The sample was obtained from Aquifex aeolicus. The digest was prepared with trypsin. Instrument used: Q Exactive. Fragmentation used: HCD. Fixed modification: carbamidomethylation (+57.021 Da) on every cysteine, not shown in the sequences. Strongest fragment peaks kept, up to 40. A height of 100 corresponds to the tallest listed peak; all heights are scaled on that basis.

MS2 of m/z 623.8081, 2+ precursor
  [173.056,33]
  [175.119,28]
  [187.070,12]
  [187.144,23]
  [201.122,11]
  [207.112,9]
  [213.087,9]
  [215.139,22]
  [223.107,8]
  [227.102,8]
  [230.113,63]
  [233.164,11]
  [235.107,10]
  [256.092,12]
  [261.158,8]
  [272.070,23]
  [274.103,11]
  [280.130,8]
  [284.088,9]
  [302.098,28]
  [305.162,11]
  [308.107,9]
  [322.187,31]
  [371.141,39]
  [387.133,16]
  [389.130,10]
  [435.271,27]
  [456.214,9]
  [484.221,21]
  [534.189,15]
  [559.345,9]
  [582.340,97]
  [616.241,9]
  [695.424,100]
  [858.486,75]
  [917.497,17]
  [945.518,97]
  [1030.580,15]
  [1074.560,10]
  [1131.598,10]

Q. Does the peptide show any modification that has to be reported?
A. Yes, the peptide carries deamidation on N1.

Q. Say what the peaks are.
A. 173.056 = b2, 175.119 = y1, 187.070 = internal-GE, 233.164 = internal-IF-CO, 261.158 = internal-IF, 274.103 = a3, 284.088 = b3-H2O, 302.098 = b3, 305.162 = y2-NH3, 322.187 = y2, 389.130 = b4, 435.271 = y3, 582.340 = y4, 695.424 = y5, 858.486 = y6, 945.518 = y7, 1074.560 = y8

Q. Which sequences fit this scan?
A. N[Deamidated]GESYIFIFR (prob. 0.98)

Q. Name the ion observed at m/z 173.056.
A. The peak at m/z 173.056 is assigned to b2, which represents the first 2 residues (NG), charge 1+.

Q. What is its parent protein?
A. Uncharacterized protein (aq_1562, O67510), residues 303 to 312.

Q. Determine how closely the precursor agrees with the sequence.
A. The computed m/z is 623.8088; the error is therefore -1.1 ppm.

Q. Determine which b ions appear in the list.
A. b2, b3 and b4.